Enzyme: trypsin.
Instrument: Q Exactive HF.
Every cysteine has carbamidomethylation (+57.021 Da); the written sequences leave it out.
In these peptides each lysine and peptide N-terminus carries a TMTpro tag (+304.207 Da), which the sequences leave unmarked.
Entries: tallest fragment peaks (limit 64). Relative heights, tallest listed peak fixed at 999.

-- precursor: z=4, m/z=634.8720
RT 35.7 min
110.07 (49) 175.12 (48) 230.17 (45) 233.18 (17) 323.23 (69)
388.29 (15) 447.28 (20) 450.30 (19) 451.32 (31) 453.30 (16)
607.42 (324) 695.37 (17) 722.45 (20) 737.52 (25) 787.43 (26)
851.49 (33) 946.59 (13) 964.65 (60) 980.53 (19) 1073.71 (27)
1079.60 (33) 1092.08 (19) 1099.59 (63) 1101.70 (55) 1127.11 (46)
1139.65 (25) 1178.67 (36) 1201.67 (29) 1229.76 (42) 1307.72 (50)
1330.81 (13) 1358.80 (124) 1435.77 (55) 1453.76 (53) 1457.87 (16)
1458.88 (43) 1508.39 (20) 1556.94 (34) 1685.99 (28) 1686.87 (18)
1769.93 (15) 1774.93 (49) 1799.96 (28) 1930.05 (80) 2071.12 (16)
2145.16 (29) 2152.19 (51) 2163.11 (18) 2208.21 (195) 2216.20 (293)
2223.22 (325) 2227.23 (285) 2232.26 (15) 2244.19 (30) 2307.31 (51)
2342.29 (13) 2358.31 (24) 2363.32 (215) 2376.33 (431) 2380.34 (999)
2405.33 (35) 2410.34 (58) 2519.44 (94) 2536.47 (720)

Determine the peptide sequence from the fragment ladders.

The neutral mass calculated from the precursor m/z 634.8720 and charge 4+ is 2535.459 Da.

We read the y series from the C-terminus, starting from water plus a proton (19.018):
y1 175.12: +156.10 = R
y2 607.42: +432.30 = K(+304.21)
y3 722.45: +115.03 = D
y4 851.49: +129.04 = E
y5 980.53: +129.04 = E
y6 1079.60: +99.07 = V
y7 1178.67: +99.07 = V
y8 1307.72: +129.05 = E
y9 1435.77: +128.05 = Q
y11 1686.87: +251.10 = perhaps H + N (order unknown)
y12 1799.96: +113.09 = L/I
Subtracting the last y ion from MH+: 736.51 = K(+304.21) with the terminal +304.21

b series | from N-terminus | start H+ (1.007):
b1 737.52: +736.51 = K(+304.21) with the terminal +304.21
b3 964.65: +227.13 = perhaps A + R, or L/I + N, or Q + V (order unknown)
b4 1101.70: +137.05 = H
b5 1229.76: +128.06 = Q
b6 1358.80: +129.04 = E
b7 1457.87: +99.07 = V
b8 1556.94: +99.07 = V
b9 1685.99: +129.05 = E
b11 1930.05: +244.06 = perhaps D + E (order unknown)
Last b -> MH+ - H2O (whole peptide): 588.41 = perhaps K(+304.21) + R (order unknown)

b 964.65 plus y 1686.87 differs from the neutral mass plus two protons by 114.05 = N

Match: KLNHQEVVEEDKR, calculated mass 2535.459 Da. The steps do not tell L from I, so the letters chosen there are not shown by the ladders.

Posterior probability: 99%
Identified fragments: 175.12: y1, 607.42: y2, 722.45: y3, 851.49: y4, 980.53: y5, 1079.60: y6, 1178.67: y7, 1307.72: y8, 1435.77: y9, 1686.87: y11, 1799.96: y12, 737.52: b1, 964.65: b3, 1101.70: b4, 1229.76: b5, 1358.80: b6, 1457.87: b7, 1556.94: b8, 1685.99: b9, 1930.05: b11, 1073.71: a4, 1330.81: a6, 2536.47: precursor, 110.07: imm H